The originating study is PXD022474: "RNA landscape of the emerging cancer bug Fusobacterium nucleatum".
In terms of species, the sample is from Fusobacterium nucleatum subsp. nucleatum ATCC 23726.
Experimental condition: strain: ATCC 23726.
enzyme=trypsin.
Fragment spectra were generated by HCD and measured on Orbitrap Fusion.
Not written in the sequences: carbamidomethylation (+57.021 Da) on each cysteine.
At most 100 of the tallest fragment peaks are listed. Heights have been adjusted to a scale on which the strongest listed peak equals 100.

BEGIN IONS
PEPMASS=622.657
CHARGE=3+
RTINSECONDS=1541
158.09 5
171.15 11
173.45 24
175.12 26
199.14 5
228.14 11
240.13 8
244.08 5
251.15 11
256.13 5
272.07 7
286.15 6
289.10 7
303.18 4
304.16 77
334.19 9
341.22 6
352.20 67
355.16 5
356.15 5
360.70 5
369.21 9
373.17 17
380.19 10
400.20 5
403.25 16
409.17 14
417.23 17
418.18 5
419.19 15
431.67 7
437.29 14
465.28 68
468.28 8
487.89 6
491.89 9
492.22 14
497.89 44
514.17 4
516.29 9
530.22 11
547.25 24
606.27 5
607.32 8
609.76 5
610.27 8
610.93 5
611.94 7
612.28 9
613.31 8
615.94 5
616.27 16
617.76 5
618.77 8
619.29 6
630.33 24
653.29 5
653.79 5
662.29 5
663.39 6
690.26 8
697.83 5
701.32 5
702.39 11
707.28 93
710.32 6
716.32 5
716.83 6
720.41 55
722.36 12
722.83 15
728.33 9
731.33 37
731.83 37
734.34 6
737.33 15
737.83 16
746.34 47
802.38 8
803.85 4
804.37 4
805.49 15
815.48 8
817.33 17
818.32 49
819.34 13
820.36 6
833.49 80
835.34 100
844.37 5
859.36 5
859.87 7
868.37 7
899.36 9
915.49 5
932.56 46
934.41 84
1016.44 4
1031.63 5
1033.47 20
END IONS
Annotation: 175.12 y1; 304.16 y2; 419.19 y3; 547.25 y4; 707.28 y5; 835.34 y6; 418.18 y6^2+; 934.41 y7; 1033.47 y8; 352.20 b3; 465.28 b4; 663.39 b6; 720.41 b7; 360.70 b7^2+; 833.49 b8; 932.56 b9; 1031.63 b10; 158.09 y1-NH3; 286.15 y2-H2O; 530.22 y4-NH3; 690.26 y5-NH3; 817.33 y6-H2O; 818.32 y6-NH3; 409.17 y6-H2O^2+; 1016.44 y8-NH3; 334.19 b3-H2O; 702.39 b7-H2O; 815.48 b8-H2O; 437.29 a4; 171.15 int(VV-CO); 199.14 int(VV); 228.14 int(VQ); 251.15 int(HL); 289.10 int(QC); 369.21 int(LPTG)
Interpretation: ITHLPTGIVVQCQDER [almost certain]
Calculated mass: 1864.9465 Da | Explained intensity: 59% | From protein: Peptide chain release factor 1 (prfA, Q8R5W0) | Order taken from the database: I1-H3, P5-T6